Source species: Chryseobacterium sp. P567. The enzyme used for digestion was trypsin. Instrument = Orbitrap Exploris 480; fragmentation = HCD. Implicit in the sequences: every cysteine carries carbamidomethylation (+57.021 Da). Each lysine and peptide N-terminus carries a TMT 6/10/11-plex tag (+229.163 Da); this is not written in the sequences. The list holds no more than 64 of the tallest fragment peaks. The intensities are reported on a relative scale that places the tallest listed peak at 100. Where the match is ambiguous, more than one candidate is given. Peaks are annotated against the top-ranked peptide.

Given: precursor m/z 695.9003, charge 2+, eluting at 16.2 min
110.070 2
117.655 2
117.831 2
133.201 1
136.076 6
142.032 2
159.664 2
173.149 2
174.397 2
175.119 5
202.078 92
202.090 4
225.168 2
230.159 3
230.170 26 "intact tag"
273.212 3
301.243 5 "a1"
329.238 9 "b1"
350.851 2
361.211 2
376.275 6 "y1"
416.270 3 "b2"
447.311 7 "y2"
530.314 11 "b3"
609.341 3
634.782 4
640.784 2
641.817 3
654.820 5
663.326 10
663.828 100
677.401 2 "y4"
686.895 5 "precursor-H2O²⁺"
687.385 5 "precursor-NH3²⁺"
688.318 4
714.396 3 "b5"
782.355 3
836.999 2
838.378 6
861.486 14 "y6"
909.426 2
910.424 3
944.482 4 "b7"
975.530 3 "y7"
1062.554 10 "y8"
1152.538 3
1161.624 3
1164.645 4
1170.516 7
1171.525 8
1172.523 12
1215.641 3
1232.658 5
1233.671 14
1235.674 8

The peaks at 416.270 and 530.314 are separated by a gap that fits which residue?
Subtraction gives 114.044, which matches the residue mass of asparagine (N) (114.043).

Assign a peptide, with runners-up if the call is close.
VSNPSTEAK (99%)

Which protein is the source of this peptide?
Methylmalonyl Co-A mutase-associated GTPase MeaB (meaB, A0AAD0YWY3, Chryseobacterium indologenes), residues 309 to 317; number of other genes with the same peptide: 1.

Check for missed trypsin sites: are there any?
No site was missed.

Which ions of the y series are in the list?
y1, y2, y4, y6, y7 and y8.

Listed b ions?
b1, b2, b3, b5 and b7.